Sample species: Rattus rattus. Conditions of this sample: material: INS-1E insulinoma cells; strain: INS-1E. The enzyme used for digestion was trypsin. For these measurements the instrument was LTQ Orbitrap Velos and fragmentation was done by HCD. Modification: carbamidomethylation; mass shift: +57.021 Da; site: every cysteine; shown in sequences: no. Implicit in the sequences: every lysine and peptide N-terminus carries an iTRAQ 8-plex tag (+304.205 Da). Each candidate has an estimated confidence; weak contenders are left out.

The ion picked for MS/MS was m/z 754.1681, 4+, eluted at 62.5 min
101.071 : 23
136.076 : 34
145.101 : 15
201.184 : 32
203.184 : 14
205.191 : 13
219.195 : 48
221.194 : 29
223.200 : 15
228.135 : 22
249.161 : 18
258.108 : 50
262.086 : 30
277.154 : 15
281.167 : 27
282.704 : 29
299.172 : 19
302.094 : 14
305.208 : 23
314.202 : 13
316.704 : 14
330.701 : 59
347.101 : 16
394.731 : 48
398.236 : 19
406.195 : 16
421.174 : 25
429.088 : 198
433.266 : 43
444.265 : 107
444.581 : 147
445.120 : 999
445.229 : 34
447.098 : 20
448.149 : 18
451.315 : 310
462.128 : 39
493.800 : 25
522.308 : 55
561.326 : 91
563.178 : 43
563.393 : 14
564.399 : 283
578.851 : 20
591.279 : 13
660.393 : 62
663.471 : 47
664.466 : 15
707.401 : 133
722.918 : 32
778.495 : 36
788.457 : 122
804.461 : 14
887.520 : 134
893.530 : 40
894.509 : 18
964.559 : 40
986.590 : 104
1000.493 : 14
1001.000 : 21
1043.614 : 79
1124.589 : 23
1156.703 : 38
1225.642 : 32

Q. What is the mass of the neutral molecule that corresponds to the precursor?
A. Using (m/z − 1.00728) × 4, the mass is 3012.643 Da.

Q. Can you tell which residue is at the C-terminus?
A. K, that is, lysine.

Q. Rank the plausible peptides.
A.
  QQVQVVGLQEYLVTCADDVIK (99%)

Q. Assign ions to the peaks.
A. {"101.07": "imm(Q)", "136.08": "imm(Y)", "282.70": "y2^2", "299.17": "internal-GLQ", "302.09": "internal-ADD", "305.21": "tag ion", "314.20": "internal-LVT", "347.10": "internal-CAD", "398.24": "internal-VGLQ", "406.20": "internal-EYL", "421.17": "internal-QEY", "433.27": "b1", "448.15": "internal-TCAD", "451.32": "y1", "462.13": "internal-CADD", "561.33": "b2", "564.40": "y2", "660.39": "b3", "663.47": "y3", "664.47": "y3 iso1", "778.50": "y4", "788.46": "b4", "887.52": "b5", "893.53": "y5", "964.56": "y6", "986.59": "b6", "1043.61": "b7", "1124.59": "y7", "1156.70": "b8", "1225.64": "y8"}